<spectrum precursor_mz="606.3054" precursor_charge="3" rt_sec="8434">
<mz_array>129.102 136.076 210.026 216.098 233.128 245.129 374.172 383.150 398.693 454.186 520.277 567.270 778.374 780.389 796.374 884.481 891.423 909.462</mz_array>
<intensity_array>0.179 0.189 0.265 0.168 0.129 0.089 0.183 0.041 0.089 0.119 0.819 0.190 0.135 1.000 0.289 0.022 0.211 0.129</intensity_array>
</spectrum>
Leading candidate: MNHALTQLQPYPFEK (prob. 0.99)
Mods: none; Molecular formula: C83H125N21O23S; Explained intensity: 86%; Protein: N-succinyl-L,L-diaminopimelate aminotransferase alternative (dapC, Q88MI3); Residues: 1-15; Order taken from the database: M1-H3, T6-Q7, P10-Y11, P12-K15
Ions assigned:
y4: 520.277
y6: 780.389
b3: 383.150
b4: 454.186
b5: 567.270
b7: 796.374
b7++: 398.693
b8: 909.462
y1-H2O: 129.102
y7-NH3: 891.423
b7-H2O: 778.374
int. PF: 245.129
int. PFE: 374.172
imm. Y: 136.076

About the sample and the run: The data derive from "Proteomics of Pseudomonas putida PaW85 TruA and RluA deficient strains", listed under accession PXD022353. The sample was obtained from Pseudomonas putida KT2440. Experimental condition: strain: PaW85 (KT2440 isogenic); material: whole cells; genotype: truA deletion; medium: M9 glucose + casamino acids; time: mid-log phase. Enzyme used for proteolysis: trypsin. Spectra were acquired on LTQ Orbitrap XL.